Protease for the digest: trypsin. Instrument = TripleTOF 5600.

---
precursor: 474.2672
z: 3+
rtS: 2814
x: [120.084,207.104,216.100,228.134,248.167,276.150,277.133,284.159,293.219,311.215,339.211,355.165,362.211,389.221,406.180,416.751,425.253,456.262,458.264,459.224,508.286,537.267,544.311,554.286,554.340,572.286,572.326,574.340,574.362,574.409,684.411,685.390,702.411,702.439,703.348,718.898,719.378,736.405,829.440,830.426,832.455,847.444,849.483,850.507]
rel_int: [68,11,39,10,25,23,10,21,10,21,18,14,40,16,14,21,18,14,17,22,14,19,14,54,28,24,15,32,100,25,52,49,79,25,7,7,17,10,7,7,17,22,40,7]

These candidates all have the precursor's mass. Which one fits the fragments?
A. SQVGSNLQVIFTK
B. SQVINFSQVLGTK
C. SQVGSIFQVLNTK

C
b and y ions that find a matching peak: 3 for A, 2 for B and 11 for C.

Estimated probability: 0.99
Peak identities: F immonium at 120.084, b2 at 216.100, QV internal at 228.134, y2 at 248.167, b4-NH3 at 355.165, y3 at 362.211, IFQ internal at 389.221, y7-NH3++ at 416.751, y7++ at 425.253, y4-NH3 at 458.264, b5 at 459.224, a6 at 544.311, b6-H2O at 554.286, b6 at 572.286, y5 at 574.362, y6-H2O at 684.411, y6-NH3 at 685.390, y6 at 702.411, b7 at 719.378, b8-H2O at 829.440, b8-NH3 at 830.426, y7-NH3 at 832.455, b8 at 847.444, y7 at 849.483